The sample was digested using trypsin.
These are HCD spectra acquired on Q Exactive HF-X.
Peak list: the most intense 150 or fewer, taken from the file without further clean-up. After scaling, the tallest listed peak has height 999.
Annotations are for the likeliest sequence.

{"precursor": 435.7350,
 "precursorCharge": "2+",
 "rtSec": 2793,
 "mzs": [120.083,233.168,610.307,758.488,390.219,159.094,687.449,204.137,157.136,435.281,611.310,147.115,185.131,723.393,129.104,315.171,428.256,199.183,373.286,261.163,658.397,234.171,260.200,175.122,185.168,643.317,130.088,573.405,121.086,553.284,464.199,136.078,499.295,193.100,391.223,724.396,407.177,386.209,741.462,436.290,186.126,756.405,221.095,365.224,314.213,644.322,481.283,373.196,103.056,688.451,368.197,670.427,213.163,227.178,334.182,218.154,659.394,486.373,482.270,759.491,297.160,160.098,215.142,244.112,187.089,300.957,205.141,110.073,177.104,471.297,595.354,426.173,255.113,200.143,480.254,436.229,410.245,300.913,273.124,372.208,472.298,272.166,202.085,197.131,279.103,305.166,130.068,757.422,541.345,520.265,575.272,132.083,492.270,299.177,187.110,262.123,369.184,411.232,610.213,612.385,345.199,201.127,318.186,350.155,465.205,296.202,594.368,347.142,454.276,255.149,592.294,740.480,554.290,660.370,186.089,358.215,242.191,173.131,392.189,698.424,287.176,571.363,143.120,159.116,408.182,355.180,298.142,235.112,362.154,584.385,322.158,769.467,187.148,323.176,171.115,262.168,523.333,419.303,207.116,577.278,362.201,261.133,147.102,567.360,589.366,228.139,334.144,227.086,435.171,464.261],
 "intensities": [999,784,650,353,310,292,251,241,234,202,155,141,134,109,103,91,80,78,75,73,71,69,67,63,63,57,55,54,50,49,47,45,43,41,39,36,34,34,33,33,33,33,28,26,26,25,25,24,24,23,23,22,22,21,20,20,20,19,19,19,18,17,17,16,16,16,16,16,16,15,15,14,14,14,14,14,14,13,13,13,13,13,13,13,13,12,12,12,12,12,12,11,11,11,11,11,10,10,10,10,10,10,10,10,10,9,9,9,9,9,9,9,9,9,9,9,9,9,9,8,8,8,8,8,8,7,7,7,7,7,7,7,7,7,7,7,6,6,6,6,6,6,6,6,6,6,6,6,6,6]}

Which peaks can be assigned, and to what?
F immonium: 120.083
F immonium iso1: 121.086
y1-H2O: 129.104
y1-NH3: 130.088
Y immonium: 136.078
int(IG-CO): 143.120
y1: 147.115
W immonium: 159.094
W immonium iso1: 160.098
int(IG): 171.115
y2-H2O: 186.126
y2-NH3: 187.110
int(GY-CO): 193.100
y2: 204.137
y2 iso1: 205.141
int(GY): 221.095
a2: 233.168
a2 iso1: 234.171
int(WG): 244.112
b2: 261.163
b2 iso1: 262.168
b3: 318.186
int(YW-CO): 322.158
int(IGY): 334.182
int(YW): 350.155
y6(2+): 362.201
y3-H2O: 372.208
y3-NH3: 373.196
y3: 390.219
y3 iso1: 391.223
int(GYW): 407.177
int(GYW) iso1: 408.182
int(GYWG): 464.199
int(GYWG) iso1: 465.205
int(IGYW): 520.265
y4: 553.284
y4 iso1: 554.290
y5: 610.307
y5 iso1: 611.310
y6: 723.393
y6 iso1: 724.396

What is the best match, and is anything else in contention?
FIGYWGK 0.99

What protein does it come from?
Metal-dependent carboxypeptidase (ypwA, A0A2X0QIF6, Brochothrix thermosphacta), residues 144 to 150 (not unique: other genes encoding it, 1).

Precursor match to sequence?
Compared with the calculated m/z (435.7291), the error amounts to +13.6 ppm.

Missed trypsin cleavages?
The peptide contains none.

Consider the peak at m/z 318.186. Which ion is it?
m/z 318.186 = b3; the first 3 residues (FIG), charge 1+.